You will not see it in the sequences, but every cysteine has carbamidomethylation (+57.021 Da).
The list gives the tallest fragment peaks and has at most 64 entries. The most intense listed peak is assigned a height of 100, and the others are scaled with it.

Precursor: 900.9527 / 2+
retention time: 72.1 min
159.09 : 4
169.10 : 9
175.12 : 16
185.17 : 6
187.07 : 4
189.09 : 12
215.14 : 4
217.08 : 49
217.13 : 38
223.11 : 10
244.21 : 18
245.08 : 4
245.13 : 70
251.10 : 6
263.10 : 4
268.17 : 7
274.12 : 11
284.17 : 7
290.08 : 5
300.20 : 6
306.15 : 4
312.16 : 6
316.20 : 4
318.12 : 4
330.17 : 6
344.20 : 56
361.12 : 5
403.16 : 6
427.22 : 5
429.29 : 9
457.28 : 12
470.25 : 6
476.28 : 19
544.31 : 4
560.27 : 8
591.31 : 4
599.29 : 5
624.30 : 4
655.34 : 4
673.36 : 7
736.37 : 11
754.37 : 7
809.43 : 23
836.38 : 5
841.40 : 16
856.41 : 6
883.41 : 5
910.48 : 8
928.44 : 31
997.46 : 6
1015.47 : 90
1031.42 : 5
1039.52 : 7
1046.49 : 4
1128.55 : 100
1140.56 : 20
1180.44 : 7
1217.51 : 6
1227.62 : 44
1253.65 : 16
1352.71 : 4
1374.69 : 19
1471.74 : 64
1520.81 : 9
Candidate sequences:
  SEIPFVISSSYDTTVR [confident]
Elemental formula: C80H125N19O28
Mass error: -1.8 ppm
Backbone bonds with an ion: 12 of 15
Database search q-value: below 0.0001
Taxon: Entamoeba histolytica
Measured neutral mass: 1799.891 Da
Residues the ladder does not order: S1-E2, T13-V15
Fragment ions:
159.09 : 4 = ?
169.10 : 9 = ?
175.12 : 16 = y1
185.17 : 6 = ?
187.07 : 4 = ?
189.09 : 12 = a2
215.14 : 4 = ?
217.08 : 49 = b2
217.13 : 38 = PF-CO internal
223.11 : 10 = SY-CO internal
244.21 : 18 = ?
245.08 : 4 = ?
245.13 : 70 = PF internal
251.10 : 6 = SY internal
263.10 : 4 = ?
268.17 : 7 = ?
274.12 : 11 = ?
284.17 : 7 = ?
290.08 : 5 = ?
300.20 : 6 = ?
306.15 : 4 = ?
312.16 : 6 = b3-H2O
316.20 : 4 = ?
318.12 : 4 = ?
330.17 : 6 = b3
344.20 : 56 = PFV internal
361.12 : 5 = ?
403.16 : 6 = ?
427.22 : 5 = b4
429.29 : 9 = ?
457.28 : 12 = IPFV internal
470.25 : 6 = ?
476.28 : 19 = y4
544.31 : 4 = PFVIS internal
560.27 : 8 = ?
591.31 : 4 = y5
599.29 : 5 = ?
624.30 : 4 = ?
655.34 : 4 = b6-H2O
673.36 : 7 = b6
736.37 : 11 = y13^2
754.37 : 7 = y6
809.43 : 23 = ?
836.38 : 5 = ?
841.40 : 16 = y7
856.41 : 6 = ?
883.41 : 5 = ?
910.48 : 8 = ?
928.44 : 31 = y8
997.46 : 6 = y9-H2O
1015.47 : 90 = y9
1031.42 : 5 = ?
1039.52 : 7 = ?
1046.49 : 4 = ?
1128.55 : 100 = y10
1140.56 : 20 = ?
1180.44 : 7 = ?
1217.51 : 6 = ?
1227.62 : 44 = y11
1253.65 : 16 = ?
1352.71 : 4 = ?
1374.69 : 19 = y12
1471.74 : 64 = y13
1520.81 : 9 = ?
Probably co-isolated: LCEAEGEFDEPAVITETPIEWHK/3 at m/z 900.76, with b2 274.12, y2 284.17, b3 403.16, y3 470.25, y4 599.29, y6 809.43, y7 910.48, y8 1039.52, y9 1140.56, b10 1180.44, y10 1253.65, y11 1352.71, y13 1520.81

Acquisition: Sample source (organism): Entamoeba histolytica HM-1:IMSS. The study asks which proteins bind the Rho small GTPase EhRacM, a negative regulator of macropinocytosis in Entamoeba histolytica. HA-tagged EhRacM and an empty HA vector (mock) were expressed in trophozoites, crosslinked, and immunoprecipitated with anti-HA. Three independent co-IP pairs were analysed by shotgun proteomics. Conditions of this sample: strain: HM-1:IMSS; material: trophozoites; genotype: HA-EhRacM overexpression; treatment: DSP crosslinking; medium: BIS medium; extract: anti-HA co-immunoprecipitation eluate. Enzyme used for proteolysis: trypsin. For these measurements the instrument was Orbitrap Fusion Lumos.